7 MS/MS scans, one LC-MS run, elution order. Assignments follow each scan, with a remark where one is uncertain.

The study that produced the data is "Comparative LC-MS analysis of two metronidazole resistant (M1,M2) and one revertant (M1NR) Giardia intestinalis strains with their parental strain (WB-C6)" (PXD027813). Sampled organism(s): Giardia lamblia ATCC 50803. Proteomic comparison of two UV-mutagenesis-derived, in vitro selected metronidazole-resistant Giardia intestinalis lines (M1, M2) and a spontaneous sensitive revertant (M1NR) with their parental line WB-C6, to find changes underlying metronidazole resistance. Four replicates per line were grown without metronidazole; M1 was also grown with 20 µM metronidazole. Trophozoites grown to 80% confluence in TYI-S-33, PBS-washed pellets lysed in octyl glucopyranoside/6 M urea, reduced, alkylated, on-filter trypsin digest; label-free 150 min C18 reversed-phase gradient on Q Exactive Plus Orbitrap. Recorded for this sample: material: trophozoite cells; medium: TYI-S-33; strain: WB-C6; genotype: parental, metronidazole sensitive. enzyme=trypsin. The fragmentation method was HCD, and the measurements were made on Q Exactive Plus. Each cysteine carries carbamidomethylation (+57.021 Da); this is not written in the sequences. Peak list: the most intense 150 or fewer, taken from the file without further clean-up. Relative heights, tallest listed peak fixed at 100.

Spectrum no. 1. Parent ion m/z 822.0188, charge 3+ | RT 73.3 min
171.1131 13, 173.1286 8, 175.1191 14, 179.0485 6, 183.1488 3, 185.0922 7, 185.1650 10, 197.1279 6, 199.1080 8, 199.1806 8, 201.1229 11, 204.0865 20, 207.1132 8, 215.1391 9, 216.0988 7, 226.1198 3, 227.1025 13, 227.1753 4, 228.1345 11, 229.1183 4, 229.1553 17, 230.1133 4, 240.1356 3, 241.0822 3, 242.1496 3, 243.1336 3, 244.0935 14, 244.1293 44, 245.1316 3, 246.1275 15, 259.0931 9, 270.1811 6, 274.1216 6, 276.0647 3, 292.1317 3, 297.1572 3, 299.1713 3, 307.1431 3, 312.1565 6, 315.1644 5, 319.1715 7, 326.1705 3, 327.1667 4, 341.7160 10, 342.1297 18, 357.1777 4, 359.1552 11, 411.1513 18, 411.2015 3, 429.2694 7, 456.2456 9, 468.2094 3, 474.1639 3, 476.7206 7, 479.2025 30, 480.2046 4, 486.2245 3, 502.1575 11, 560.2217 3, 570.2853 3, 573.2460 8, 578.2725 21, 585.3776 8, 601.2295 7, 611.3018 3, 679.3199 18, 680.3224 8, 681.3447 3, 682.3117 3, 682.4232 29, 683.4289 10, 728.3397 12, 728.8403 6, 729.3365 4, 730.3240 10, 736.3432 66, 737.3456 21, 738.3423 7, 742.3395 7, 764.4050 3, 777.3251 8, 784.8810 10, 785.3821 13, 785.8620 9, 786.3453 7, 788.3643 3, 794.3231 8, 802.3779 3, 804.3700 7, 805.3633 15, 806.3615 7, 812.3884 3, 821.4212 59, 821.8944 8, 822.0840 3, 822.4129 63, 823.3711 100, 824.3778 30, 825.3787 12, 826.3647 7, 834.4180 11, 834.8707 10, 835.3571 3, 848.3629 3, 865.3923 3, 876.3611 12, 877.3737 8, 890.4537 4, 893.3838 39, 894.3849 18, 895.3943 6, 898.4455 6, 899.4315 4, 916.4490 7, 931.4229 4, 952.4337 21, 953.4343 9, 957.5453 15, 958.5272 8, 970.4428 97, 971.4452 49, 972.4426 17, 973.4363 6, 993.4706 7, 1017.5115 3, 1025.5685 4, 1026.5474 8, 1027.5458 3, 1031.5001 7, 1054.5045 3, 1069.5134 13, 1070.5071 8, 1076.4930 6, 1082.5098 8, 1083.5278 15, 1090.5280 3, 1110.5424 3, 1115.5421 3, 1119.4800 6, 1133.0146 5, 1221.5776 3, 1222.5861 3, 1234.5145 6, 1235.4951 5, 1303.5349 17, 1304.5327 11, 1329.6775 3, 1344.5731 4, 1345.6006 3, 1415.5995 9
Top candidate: VAVGENCYPEDCVFSGTVCSGR via the M+1 peak [very high]
Elemental formula: C101H155N29O37S3; Bonds covered: 16 of 21; Observed mass: 2463.035 Da (M+1 peak); Order not shown by the fragments: V1-A2, G4-E5, P9-E10, F14-S15, S20-G21
Interpreted peaks: 175.1191 y1, 319.1715 y3, 479.2025 y4, 578.2725 y5, 679.3199 y6, 736.3432 y7, 970.4428 y9, 1069.5134 y10, 1344.5731 y12, 171.1131 b2, 270.1811 b3, 456.2456 b5, 570.2853 b6, 730.3240 b7, 893.3838 b8, 1119.4800 b10, 1234.5145 b11, 805.3633 y8-H2O, 952.4337 y9-H2O, 476.7206 y9-H2O 2+, 777.3251 y14-NH3 2+, 876.3611 b8-NH3, 865.3923 a8, 228.1345 internal-AVG, 274.1216 internal-FSG-H2O, 292.1317 internal-FSG, 342.1297 internal-PED, 357.1777 internal-AVGE, 502.1575 internal-PEDC, 601.2295 internal-PEDCV, 480.2046 y4 13C, 680.3224 y6 13C, 737.3456 y7 13C, 738.3423 y7 13C2, 806.3615 y8-H2O 13C, 894.3849 b8 13C, 895.3943 b8 13C2, 953.4343 y9-H2O 13C, 971.4452 y9 13C, 972.4426 y9 13C2

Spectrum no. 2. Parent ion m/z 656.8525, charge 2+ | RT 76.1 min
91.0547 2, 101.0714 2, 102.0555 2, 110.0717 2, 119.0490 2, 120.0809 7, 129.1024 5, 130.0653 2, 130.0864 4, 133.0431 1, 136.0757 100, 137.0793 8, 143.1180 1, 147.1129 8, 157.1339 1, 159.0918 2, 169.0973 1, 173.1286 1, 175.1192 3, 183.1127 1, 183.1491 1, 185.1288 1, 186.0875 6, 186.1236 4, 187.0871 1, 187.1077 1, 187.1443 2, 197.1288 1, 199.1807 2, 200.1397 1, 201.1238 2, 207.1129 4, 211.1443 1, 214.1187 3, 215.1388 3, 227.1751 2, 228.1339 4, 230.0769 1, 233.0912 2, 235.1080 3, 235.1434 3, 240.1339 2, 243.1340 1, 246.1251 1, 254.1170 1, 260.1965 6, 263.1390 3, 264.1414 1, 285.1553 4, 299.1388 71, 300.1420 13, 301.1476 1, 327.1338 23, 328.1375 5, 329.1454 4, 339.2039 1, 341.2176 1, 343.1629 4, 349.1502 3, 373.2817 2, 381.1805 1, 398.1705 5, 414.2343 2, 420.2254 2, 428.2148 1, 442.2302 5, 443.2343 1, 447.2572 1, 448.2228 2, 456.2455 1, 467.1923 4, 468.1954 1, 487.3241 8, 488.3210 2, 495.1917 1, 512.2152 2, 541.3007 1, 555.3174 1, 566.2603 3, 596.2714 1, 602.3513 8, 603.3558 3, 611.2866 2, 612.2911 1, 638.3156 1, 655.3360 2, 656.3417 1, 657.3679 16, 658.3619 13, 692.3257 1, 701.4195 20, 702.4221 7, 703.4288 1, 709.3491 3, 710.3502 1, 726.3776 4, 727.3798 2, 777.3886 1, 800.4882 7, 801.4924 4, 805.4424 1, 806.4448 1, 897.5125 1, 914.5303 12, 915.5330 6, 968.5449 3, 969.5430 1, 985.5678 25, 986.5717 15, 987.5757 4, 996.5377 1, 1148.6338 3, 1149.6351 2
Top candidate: YYANVVDNLIK via the M+1 peak [very high]
Elemental formula: C61H94N14O18; Bonds covered: 10 of 10; Observed mass: 1311.690 Da (M+1 peak); Order not shown by the fragments: none
Interpreted peaks: 147.1129 y1, 260.1965 y2, 373.2817 y3, 487.3241 y4, 602.3513 y5, 701.4195 y6, 800.4882 y7, 914.5303 y8, 985.5678 y9, 1148.6338 y10, 327.1338 b2, 398.1705 b3, 512.2152 b4, 611.2866 b5, 129.1024 y1-H2O, 130.0864 y1-NH3, 897.5125 y8-NH3, 968.5449 y9-NH3, 495.1917 b4-NH3, 299.1388 a2, 186.0875 internal-AN, 186.1236 internal-NV-CO, 199.1807 internal-LI-CO, 200.1397 internal-NL-CO, 207.1129 internal-YA-CO, 214.1187 internal-NV, 227.1751 internal-LI, 228.1339 internal-NL, 230.0769 internal-DN, 235.1080 internal-YA, 285.1553 internal-ANV, 329.1454 internal-VDN, 341.2176 internal-NLI, 343.1629 internal-DNL, 349.1502 internal-YAN, 428.2148 internal-NVVD, 442.2302 internal-VDNL, 448.2228 internal-YANV, 456.2455 internal-DNLI, 136.0757 imm. Y, 137.0793 imm. Y 13C, 300.1420 a2 13C, 301.1476 a2 13C2, 328.1375 b2 13C, 443.2343 internal-VDNL 13C, 603.3558 y5 13C, 612.2911 b5 13C, 702.4221 y6 13C, 703.4288 y6 13C2, 801.4924 y7 13C, 915.5330 y8 13C, 969.5430 y9-NH3 13C, 986.5717 y9 13C, 987.5757 y9 13C2, 1149.6351 y10 13C

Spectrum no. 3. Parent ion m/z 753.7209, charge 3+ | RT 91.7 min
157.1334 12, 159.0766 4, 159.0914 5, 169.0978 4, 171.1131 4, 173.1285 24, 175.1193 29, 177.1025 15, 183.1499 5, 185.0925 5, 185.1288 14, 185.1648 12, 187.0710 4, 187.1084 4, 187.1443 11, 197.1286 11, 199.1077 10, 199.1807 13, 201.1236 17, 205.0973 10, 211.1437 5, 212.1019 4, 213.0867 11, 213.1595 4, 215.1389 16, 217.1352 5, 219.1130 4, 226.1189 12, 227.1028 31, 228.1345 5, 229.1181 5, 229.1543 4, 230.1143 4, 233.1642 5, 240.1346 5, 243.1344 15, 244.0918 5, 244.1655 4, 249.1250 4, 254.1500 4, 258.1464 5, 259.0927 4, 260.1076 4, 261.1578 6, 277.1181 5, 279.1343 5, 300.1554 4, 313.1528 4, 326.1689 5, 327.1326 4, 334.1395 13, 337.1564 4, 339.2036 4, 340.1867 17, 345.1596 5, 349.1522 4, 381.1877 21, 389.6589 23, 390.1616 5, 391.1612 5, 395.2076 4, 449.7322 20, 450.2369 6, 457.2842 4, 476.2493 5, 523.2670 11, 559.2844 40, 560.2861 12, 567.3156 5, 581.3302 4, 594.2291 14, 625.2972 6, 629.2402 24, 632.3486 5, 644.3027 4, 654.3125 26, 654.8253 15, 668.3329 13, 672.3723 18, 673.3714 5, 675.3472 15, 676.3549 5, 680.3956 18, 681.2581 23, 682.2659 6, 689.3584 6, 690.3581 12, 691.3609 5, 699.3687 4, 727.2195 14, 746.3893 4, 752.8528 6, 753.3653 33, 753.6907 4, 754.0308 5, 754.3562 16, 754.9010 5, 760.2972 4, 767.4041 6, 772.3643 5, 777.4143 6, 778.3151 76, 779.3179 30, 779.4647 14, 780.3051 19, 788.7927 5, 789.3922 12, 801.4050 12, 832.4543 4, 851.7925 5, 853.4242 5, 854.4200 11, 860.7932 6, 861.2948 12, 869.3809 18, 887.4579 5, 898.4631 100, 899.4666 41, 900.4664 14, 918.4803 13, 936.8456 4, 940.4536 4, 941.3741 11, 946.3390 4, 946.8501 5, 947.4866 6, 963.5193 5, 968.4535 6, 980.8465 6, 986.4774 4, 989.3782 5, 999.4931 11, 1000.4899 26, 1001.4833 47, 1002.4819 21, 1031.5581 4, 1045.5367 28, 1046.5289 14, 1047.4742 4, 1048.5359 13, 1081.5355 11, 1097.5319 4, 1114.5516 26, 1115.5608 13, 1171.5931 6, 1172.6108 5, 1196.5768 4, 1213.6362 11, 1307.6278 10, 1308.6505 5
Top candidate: YGQVQVNPDIVFPEIPASER via the M+1 peak [very high]
Elemental formula: C102H156N26O32; Bonds covered: 11 of 19; Observed mass: 2258.141 Da (M+1 peak); Order not shown by the fragments: Y1-Q3, V4-V6, P8-D9, P16-E19
Interpreted peaks: 175.1193 y1, 559.2844 y5, 672.3723 y6, 801.4050 y7, 898.4631 y8, 449.7322 y8 2+, 1045.5367 y9, 523.2670 y9 2+, 349.1522 b3, 675.3472 b6, 789.3922 b7, 1001.4833 b9, 1114.5516 b10, 1213.6362 b11, 772.3643 b7-NH3, 1097.5319 b10-NH3, 1196.5768 b11-NH3, 326.1689 internal-PDI, 327.1326 internal-NPD, 340.1867 internal-PEI, 457.2842 internal-IVFP, 450.2369 y8 2+ 13C, 560.2861 y5 13C, 673.3714 y6 13C, 676.3549 b6 13C, 899.4666 y8 13C, 900.4664 y8 13C2, 1002.4819 b9 13C, 1115.5608 b10 13C

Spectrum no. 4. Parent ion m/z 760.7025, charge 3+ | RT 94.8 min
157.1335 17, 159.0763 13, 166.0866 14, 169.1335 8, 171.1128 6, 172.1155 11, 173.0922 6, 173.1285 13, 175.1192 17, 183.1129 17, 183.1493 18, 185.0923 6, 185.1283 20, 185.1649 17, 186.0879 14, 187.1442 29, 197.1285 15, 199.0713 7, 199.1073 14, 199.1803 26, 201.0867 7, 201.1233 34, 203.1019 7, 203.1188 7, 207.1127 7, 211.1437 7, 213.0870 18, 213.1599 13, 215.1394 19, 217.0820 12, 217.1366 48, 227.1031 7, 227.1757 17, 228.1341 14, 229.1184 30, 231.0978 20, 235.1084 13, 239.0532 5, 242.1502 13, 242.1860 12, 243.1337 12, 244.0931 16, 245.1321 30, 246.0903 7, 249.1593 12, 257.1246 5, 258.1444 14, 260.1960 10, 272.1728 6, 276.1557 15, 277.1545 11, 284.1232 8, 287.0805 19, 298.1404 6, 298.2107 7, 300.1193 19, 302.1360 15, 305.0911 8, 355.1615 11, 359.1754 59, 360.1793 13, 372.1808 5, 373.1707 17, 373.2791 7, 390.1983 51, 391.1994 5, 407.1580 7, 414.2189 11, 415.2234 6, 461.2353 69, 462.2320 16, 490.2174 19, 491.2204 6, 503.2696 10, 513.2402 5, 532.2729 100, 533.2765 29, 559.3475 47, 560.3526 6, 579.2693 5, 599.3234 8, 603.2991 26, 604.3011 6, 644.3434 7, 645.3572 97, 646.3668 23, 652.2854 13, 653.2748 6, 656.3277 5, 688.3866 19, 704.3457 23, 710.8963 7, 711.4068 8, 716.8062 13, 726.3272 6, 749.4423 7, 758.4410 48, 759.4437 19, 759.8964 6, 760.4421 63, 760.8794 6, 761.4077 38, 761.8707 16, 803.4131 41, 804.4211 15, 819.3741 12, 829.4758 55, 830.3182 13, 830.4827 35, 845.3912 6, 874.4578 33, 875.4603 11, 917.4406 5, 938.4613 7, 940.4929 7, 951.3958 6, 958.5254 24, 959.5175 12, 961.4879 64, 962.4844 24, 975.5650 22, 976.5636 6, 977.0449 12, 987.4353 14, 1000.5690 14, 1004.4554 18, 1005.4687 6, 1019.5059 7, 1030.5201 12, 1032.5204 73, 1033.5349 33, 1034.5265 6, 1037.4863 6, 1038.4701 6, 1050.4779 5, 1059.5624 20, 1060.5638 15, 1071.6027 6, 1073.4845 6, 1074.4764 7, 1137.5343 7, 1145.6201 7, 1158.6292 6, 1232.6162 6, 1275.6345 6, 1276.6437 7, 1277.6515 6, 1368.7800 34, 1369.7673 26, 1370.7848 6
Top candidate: MLNMLTDNASETEALLAANEK via the M+1 peak [very high]
Elemental formula: C94H159N25O36S2; Bonds covered: 16 of 20; Observed mass: 2279.086 Da (M+1 peak); Order not shown by the fragments: M1-L2, N8-A9, S10-E11, E20-K21
Interpreted peaks: 276.1557 y2, 390.1983 y3, 461.2353 y4, 532.2729 y5, 645.3572 y6, 758.4410 y7, 829.4758 y8, 958.5254 y9, 1059.5624 y10, 1275.6345 y12, 245.1321 b2, 359.1754 b3, 490.2174 b4, 603.2991 b5, 704.3457 b6, 819.3741 b7, 1004.4554 b9, 258.1444 y2-H2O, 373.1707 y3-NH3, 987.4353 b9-NH3, 1073.4845 b10-H2O, 217.1366 a2, 257.1246 internal-AAN, 284.1232 internal-TEA-H2O, 298.2107 internal-ALL, 302.1360 internal-TEA, 360.1793 b3 13C, 391.1994 y3 13C, 491.2204 b4 13C, 533.2765 y5 13C, 604.3011 b5 13C, 759.4437 y7 13C, 830.4827 y8 13C, 1060.5638 y10 13C, 1276.6437 y12 13C, 1277.6515 y12 13C2

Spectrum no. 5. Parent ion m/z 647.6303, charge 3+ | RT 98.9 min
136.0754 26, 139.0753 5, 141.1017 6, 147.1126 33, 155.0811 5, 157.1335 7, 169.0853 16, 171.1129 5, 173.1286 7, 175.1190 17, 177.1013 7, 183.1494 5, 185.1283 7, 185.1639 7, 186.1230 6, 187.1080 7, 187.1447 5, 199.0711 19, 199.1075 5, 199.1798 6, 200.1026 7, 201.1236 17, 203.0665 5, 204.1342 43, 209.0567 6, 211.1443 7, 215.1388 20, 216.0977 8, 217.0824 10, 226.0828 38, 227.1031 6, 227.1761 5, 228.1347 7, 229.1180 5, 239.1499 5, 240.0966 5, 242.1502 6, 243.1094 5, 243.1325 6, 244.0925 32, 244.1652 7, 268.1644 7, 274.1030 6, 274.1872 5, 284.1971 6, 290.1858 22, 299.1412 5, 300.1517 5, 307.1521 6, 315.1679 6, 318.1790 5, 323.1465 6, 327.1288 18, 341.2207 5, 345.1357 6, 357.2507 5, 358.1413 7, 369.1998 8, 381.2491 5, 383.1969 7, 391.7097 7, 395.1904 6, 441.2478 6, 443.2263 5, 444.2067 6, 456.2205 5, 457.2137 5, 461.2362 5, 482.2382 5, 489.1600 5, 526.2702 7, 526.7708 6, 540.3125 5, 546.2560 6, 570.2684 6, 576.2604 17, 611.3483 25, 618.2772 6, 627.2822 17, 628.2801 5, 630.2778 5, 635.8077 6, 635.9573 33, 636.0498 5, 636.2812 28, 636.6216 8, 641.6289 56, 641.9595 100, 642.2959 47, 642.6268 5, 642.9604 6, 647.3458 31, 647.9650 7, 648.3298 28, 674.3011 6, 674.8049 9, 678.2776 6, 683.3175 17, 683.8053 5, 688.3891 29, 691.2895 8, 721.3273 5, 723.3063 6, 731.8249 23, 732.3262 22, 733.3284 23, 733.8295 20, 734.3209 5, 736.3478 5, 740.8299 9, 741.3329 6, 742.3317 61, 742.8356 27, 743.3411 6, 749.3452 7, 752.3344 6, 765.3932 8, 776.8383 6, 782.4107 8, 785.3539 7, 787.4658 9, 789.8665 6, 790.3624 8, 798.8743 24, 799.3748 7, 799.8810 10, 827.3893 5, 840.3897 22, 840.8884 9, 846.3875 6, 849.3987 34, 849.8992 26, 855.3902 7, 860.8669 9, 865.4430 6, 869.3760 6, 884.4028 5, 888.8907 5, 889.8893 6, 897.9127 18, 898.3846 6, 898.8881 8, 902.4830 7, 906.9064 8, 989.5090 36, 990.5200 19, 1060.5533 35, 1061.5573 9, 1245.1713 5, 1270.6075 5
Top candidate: ENTITELQGLLDDQEGK, carrying a calcium ion in place of two protons (+37.947 Da) at an undetermined site [low]
Observed mass: 1939.869 Da
Interpreted peaks: 147.1126 y1, 204.1342 y2, 461.2362 y4, 576.2604 y5, 627.2822 y11 2+, 742.3317 y13 2+, 798.8743 y14 2+, 849.3987 y15 2+, 244.0925 b2, 345.1357 b3, 186.1230 y2-H2O, 187.1080 y2-NH3, 315.1679 y3-H2O, 443.2263 y4-H2O, 444.2067 y4-NH3, 618.2772 y11-H2O 2+, 733.3284 y13-H2O 2+, 789.8665 y14-H2O 2+, 790.3624 y14-NH3 2+, 840.3897 y15-H2O 2+, 897.9127 y16-NH3 2+, 226.0828 b2-H2O, 327.1288 b3-H2O, 216.0977 a2, 641.6289 parent-H2O 3+, 641.9595 parent-NH3 3+, 171.1129 internal-GL, 187.1447 internal-TI-CO, 199.1798 internal-LL-CO, 215.1388 internal-TI, 227.1761 internal-LL, 242.1502 internal-LQ, 243.1325 internal-EL, 284.1971 internal-GLL, 642.2959 parent-NH3 3+ 13C, 642.6268 parent-NH3 3+ 13C2, 642.9604 parent-NH3 3+ 13C3, 733.8295 y13-H2O 2+ 13C, 742.8356 y13 2+ 13C, 743.3411 y13 2+ 13C2, 799.3748 y14 2+ 13C, 799.8810 y14 2+ 13C2, 840.8884 y15-H2O 2+ 13C, 849.8992 y15 2+ 13C

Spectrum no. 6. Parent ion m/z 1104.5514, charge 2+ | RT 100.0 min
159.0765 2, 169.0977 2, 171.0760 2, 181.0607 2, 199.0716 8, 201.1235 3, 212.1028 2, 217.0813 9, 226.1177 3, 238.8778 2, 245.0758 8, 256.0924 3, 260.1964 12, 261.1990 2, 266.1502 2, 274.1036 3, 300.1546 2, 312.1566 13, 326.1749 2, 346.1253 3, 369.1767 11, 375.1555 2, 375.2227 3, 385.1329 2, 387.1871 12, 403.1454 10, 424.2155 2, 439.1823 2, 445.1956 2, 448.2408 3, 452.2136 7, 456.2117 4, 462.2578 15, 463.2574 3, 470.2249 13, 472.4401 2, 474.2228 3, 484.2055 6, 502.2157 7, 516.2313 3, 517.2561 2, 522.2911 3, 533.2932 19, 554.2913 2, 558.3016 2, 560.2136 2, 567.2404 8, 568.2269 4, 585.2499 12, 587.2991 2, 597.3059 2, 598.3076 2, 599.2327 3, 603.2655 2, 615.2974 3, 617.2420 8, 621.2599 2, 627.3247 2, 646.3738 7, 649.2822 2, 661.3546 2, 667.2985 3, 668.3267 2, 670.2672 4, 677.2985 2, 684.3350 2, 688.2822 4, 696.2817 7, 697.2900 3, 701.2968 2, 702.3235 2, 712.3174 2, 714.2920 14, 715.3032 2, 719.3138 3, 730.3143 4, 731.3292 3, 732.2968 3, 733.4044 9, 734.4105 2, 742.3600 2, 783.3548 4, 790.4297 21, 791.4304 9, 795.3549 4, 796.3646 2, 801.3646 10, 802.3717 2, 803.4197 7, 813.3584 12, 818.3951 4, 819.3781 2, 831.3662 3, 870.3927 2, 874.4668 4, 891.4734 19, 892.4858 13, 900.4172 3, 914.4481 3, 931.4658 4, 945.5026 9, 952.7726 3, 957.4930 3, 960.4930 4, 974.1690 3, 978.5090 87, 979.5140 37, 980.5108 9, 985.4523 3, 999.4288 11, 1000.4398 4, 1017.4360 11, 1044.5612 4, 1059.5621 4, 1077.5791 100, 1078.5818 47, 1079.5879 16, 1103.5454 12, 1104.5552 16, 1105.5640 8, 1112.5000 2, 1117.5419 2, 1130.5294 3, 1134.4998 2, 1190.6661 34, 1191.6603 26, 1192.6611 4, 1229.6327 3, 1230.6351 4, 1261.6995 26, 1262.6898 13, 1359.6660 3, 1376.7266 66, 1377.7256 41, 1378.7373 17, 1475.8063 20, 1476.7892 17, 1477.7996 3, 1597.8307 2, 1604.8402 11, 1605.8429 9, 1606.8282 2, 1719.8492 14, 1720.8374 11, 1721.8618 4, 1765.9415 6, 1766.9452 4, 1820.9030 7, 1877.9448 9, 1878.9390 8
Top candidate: ESIGTDEVDAIVSTGSLASDLK via the M+1 peak [very high]
Elemental formula: C92H155N23O39; Bonds covered: 19 of 21; Observed mass: 2207.088 Da (M+1 peak); Order not shown by the fragments: E1-S2, L21-K22
Interpreted peaks: 260.1964 y2, 375.2227 y3, 462.2578 y4, 533.2932 y5, 646.3738 y6, 733.4044 y7, 790.4297 y8, 891.4734 y9, 978.5090 y10, 1077.5791 y11, 1190.6661 y12, 1261.6995 y13, 1376.7266 y14, 1475.8063 y15, 1604.8402 y16, 1719.8492 y17, 1820.9030 y18, 1877.9448 y19, 217.0813 b2, 387.1871 b4, 603.2655 b6, 732.2968 b7, 831.3662 b8, 1017.4360 b10, 1130.5294 b11, 874.4668 y9-NH3, 960.4930 y10-H2O, 1059.5621 y11-H2O, 199.0716 b2-H2O, 312.1566 b3-H2O, 369.1767 b4-H2O, 470.2249 b5-H2O, 585.2499 b6-H2O, 714.2920 b7-H2O, 813.3584 b8-H2O, 999.4288 b10-H2O, 1112.5000 b11-H2O, 159.0765 internal-GT, 201.1235 internal-SI, 245.0758 internal-DE, 256.0924 internal-GTD-H2O, 274.1036 internal-GTD, 300.1546 internal-DAI, 346.1253 internal-TDE, 403.1454 internal-GTDE, 445.1956 internal-TDEV, 261.1990 y2 13C, 463.2574 y4 13C, 734.4105 y7 13C, 791.4304 y8 13C, 979.5140 y10 13C, 980.5108 y10 13C2, 1000.4398 b10-H2O 13C, 1078.5818 y11 13C, 1079.5879 y11 13C2, 1191.6603 y12 13C, 1192.6611 y12 13C2, 1377.7256 y14 13C, 1378.7373 y14 13C2, 1605.8429 y16 13C, 1878.9390 y19 13C

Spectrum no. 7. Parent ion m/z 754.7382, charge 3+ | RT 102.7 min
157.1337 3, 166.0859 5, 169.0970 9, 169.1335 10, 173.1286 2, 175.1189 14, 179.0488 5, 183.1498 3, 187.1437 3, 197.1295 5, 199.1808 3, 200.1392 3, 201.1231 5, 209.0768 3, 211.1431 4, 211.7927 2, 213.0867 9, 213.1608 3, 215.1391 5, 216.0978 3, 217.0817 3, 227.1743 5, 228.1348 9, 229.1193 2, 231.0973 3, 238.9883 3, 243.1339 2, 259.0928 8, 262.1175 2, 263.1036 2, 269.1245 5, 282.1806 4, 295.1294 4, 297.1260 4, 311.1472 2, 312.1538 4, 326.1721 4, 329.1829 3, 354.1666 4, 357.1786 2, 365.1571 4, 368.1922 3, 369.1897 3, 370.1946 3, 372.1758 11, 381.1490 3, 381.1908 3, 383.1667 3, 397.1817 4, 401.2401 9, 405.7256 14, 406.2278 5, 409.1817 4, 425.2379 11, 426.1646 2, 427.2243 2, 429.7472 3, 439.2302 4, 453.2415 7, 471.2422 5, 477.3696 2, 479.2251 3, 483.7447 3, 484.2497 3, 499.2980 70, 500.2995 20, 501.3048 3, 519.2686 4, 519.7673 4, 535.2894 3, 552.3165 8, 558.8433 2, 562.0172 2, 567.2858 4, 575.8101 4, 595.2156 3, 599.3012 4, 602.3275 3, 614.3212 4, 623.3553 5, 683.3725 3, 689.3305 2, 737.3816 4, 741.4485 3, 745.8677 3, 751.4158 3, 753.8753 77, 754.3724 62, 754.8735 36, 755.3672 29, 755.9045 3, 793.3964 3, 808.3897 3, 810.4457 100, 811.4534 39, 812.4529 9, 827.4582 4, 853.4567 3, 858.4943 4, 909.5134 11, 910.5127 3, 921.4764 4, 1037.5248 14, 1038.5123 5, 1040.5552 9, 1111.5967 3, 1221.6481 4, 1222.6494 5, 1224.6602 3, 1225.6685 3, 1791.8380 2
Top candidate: EELVQPGNVALAMVPVDPLNR via the M+1 peak [very high]
Elemental formula: C99H165N27O31S; Bonds covered: 12 of 20; Observed mass: 2261.193 Da (M+1 peak); Order not shown by the fragments: P6-A10, P15-V16, P18-N20
Interpreted peaks: 175.1189 y1, 499.2980 y4, 614.3212 y5, 810.4457 y7, 405.7256 y7 2+, 909.5134 y8, 1040.5552 y9, 1111.5967 y10, 1224.6602 y11, 259.0928 b2, 372.1758 b3, 471.2422 b4, 599.3012 b5, 1037.5248 b10, 1221.6481 b12, 354.1666 b3-H2O, 231.0973 a2, 169.1335 internal-VP-CO, 183.1498 internal-PL-CO, 197.1295 internal-VP, 200.1392 internal-VQ-CO, 211.1431 internal-PL, 213.0867 internal-DP, 213.1608 internal-LV, 215.1391 internal-EL-CO, 228.1348 internal-VQ, 243.1339 internal-EL, 269.1245 internal-PGN, 312.1538 internal-PVD, 326.1721 internal-DPL, 368.1922 internal-PGNV, 397.1817 internal-QPGN, 425.2379 internal-VDPL, 439.2302 internal-PGNVA, 552.3165 internal-PGNVAL, 406.2278 y7 2+ 13C, 500.2995 y4 13C, 501.3048 y4 13C2, 811.4534 y7 13C, 812.4529 y7 13C2, 910.5127 y8 13C, 1222.6494 b12 13C, 1225.6685 y11 13C